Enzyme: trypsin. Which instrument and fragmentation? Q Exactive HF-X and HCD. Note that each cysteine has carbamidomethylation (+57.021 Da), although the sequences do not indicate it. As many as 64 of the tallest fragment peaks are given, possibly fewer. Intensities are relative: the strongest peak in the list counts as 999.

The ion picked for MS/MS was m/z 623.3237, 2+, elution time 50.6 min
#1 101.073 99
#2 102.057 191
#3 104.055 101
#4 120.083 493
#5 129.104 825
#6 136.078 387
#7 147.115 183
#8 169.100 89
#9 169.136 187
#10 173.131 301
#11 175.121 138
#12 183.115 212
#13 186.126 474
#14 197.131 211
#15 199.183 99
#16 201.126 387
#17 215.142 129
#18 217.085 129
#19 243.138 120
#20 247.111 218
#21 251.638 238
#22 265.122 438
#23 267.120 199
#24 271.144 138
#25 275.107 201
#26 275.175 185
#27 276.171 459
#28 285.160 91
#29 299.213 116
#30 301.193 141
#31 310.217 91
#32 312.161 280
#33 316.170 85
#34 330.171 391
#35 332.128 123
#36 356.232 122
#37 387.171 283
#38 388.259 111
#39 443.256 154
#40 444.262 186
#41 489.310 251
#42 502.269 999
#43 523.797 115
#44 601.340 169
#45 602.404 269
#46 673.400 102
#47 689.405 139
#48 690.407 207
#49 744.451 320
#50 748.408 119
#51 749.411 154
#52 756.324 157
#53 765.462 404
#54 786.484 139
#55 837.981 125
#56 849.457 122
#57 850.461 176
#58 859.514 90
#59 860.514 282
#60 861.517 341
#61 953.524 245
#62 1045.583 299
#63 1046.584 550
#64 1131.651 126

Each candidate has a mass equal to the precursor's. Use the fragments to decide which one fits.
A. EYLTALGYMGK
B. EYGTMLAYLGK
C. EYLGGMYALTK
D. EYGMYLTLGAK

Option D.

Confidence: 0.99
Interpreted peaks:
- a1, 102.06
- imm M, 104.06
- y1-18, 129.10
- imm Y, 136.08
- y1, 147.12
- y2-17, 201.13
- a2, 265.12
- b2-18, 275.11
- y3, 275.18
- b3-18, 332.13
- y4, 388.26
- y5, 489.31
- y7, 765.46
- y9, 953.52